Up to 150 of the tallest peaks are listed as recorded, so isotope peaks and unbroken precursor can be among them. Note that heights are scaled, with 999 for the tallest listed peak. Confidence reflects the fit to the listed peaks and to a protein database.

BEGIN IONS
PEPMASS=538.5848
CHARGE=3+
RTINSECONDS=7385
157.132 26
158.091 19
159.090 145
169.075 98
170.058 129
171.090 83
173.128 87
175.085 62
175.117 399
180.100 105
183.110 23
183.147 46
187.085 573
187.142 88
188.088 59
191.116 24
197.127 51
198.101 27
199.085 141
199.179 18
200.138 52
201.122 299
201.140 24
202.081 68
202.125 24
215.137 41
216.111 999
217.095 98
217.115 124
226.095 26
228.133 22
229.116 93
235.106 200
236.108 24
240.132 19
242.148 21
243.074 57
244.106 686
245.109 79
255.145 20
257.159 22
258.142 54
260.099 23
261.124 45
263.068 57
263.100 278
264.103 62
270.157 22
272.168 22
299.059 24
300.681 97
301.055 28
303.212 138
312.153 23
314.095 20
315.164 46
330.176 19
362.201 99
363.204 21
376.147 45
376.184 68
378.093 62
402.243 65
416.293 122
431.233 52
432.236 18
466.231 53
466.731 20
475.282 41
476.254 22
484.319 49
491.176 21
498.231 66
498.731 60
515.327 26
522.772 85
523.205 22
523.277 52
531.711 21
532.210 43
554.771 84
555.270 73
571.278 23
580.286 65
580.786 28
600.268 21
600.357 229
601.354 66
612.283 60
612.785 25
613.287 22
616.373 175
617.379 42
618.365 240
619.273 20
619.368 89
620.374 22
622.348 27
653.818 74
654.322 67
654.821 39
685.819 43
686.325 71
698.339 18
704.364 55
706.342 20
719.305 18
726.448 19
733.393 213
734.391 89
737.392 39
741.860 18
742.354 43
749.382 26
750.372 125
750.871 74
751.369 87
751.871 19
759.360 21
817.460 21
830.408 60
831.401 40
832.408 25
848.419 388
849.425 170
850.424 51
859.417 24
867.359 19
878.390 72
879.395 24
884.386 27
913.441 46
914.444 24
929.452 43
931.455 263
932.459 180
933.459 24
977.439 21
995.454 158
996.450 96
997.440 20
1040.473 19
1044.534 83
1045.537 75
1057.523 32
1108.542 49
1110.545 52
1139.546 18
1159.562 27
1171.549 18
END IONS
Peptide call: GWFDLM[+15.9949]DDW[+15.9949]LKR
Certainty: fairly high, 90%
Alternative assignments: none in contention
Mods: oxidation on M6 and oxidation on W9; Formula: C74H104N18O21S; Calculated monoisotopic mass: 1612.7344 Da; Precursor mass error: -1.1 ppm; Intensity explained: 62%; Bond coverage: 10 of 11; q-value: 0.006; Stretches of unproven order: G1-W2
Explained peaks: y1-NH3 (158.091); Imm-W (159.090); y1 (175.117); y3-NH3 2+ (200.138); int(DL-CO) (201.122); int(DL-CO) 13C (202.125); a2 (216.111); a2 13C (217.115); b2-H2O (226.095); int(DL) (229.116); int(FD-CO) (235.106); int(FD-CO) 13C (236.108); b2 (244.106); b2 13C (245.109); int(LM[+15.9949]) (261.124); int(M[+15.9949]D) (263.068); int(FD) (263.100); int(FD) 13C (264.103); y2 (303.212); int(FDL) (376.184); int(M[+15.9949]DD) (378.093); y3 (416.293); y7-CH4SO 2+ (466.231); y7-CH4SO 2+ 13C (466.731); int(DLM[+15.9949]D) (491.176); y7 2+ (498.231); y7 2+ 13C (498.731); y8-CH4SO 2+ (522.772); y8-CH4SO 2+ 13C (523.277); y8 2+ (554.771); y8 2+ 13C (555.270); y9-CH4SO 2+ (580.286); y9-CH4SO 2+ 13C (580.786); y4-H2O (600.357); y9 2+ (612.283); y9 2+ 13C (612.785); y9 2+ 13C2 (613.287); y4 (618.365); y4 13C (619.368); y4 13C2 (620.374); y10-CH4SO 2+ (653.818); y10-CH4SO 2+ 13C (654.322); y10-CH4SO 2+ 13C2 (654.821); y10 2+ (685.819); y5 (733.393); y5 13C (734.391); y6-H2O (830.408); y6 (848.419); y6 13C (849.425); y6 13C2 (850.424); y7-CH4SO (931.455); y7-CH4SO 13C (932.459); y7-CH4SO 13C2 (933.459); y7-H2O (977.439); y7 (995.454); y7 13C (996.450); y8-CH4SO (1044.534); y8-CH4SO 13C (1045.537); y8 (1108.542); y9-CH4SO (1159.562)

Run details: Proteolytic enzyme: trypsin. Instrument used: Q Exactive.